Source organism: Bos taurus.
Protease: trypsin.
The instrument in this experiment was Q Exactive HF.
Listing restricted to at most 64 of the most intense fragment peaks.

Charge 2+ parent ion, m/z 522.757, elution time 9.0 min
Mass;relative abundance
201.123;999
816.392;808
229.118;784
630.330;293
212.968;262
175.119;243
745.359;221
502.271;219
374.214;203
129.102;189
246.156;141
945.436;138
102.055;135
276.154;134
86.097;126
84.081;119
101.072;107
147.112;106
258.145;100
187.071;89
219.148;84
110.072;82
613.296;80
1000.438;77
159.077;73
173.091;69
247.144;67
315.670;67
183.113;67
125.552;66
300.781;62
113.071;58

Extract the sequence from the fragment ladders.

Precursor m/z 522.757, charge 2+, neutral mass 1043.499 Da.

y ladder (C-terminus first), start = water + proton (19.018):
y1 175.119: +156.101 = R
y2 246.156: +71.037 = A
y3 374.214: +128.058 = Q
y4 502.271: +128.057 = Q
y5 630.330: +128.059 = Q
y6 745.359: +115.029 = D
y7 816.392: +71.033 = A
y8 945.436: +129.044 = E
Subtracting the last y ion from MH+: 99.07 = V

The matching sequence is VEADQQQAR, which has a calculated mass of 1043.500 Da.

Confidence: 99%
Explained peaks:
- 101.07: imm. Q
- 102.06: imm. E
- 159.08: AD-CO internal
- 175.12: y1
- 187.07: AD internal
- 201.12: a2
- 229.12: b2
- 246.16: y2
- 315.67: y5++
- 374.21: y3
- 502.27: y4
- 630.33: y5
- 745.36: y6
- 816.39: y7
- 945.44: y8